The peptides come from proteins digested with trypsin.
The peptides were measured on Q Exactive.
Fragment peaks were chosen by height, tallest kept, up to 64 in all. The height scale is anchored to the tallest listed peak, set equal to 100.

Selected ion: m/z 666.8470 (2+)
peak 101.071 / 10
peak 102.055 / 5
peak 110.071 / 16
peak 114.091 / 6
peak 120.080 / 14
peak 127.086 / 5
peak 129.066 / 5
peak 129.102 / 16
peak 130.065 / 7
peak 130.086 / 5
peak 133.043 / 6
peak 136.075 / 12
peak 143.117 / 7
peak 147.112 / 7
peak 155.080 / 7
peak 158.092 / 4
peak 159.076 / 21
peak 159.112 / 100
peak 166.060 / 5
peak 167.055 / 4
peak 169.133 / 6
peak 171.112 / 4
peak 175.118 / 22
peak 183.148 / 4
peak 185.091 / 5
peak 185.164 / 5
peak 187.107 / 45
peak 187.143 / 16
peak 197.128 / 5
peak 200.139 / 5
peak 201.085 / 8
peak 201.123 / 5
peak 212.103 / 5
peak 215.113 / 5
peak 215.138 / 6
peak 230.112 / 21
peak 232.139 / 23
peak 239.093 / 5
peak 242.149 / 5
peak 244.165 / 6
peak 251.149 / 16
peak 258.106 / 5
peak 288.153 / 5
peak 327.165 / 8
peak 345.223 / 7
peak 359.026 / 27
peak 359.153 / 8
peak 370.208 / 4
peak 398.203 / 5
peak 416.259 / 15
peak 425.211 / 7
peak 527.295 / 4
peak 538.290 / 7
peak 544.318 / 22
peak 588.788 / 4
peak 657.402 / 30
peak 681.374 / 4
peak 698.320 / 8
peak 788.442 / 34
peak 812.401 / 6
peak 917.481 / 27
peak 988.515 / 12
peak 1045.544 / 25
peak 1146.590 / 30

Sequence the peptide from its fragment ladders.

The neutral mass of the precursor (m/z 666.8470, 2+) is 1331.679 Da.

Take water plus a proton (19.018) as the start and read the y series from the C-terminus:
y1 175.118: +156.100 = R
y2 232.139: +57.021 = G
y3 345.223: +113.084 = L/I
y4 416.259: +71.036 = A
y5 544.318: +128.059 = Q
y6 657.402: +113.084 = L/I
y7 788.442: +131.040 = M
y8 917.481: +129.039 = E
y9 988.515: +71.034 = A
y10 1045.544: +57.029 = G
y11 1146.590: +101.046 = T
Subtract the last y ion from the whole peptide (MH+): 186.10 = a gap, perhaps W, or S + V

b series (read from the N-terminus; start 1.007, a proton):
b2 187.107: +186.100 = a gap, perhaps S + V
b3 288.153: +101.046 = T

Result: [186.100 Da]TGAEMLQALGR, incomplete where a mass is shown. Read L as L or I.

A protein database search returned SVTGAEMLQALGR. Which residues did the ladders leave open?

The gap of 186.100 is SV, calculated 186.100.
Its calculated mass is 1331.687 Da, and the precursor gives 1331.679.

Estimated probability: 99%
Identified fragments: immonium Q at 101.071, immonium E at 102.055, internal-GA at 129.066, internal-LG-CO at 143.117, y1-NH3 at 158.092, internal-TG at 159.076, a2 at 159.112, internal-LG at 171.112, y1 at 175.118, b2 at 187.107, internal-AE at 201.085, internal-VT at 201.123, internal-TGA-H2O at 212.103, y2-NH3 at 215.113, internal-TGA at 230.112, y2 at 232.139, internal-LQ at 242.149, internal-GAE at 258.106, b3 at 288.153, b4-H2O at 327.165, y3 at 345.223, internal-TGAE at 359.153, internal-QALG at 370.208, b5-H2O at 398.203, y4 at 416.259, y5-NH3 at 527.295, y5 at 544.318, y6 at 657.402, y7 at 788.442, y8 at 917.481, y9 at 988.515, y10 at 1045.544, y11 at 1146.590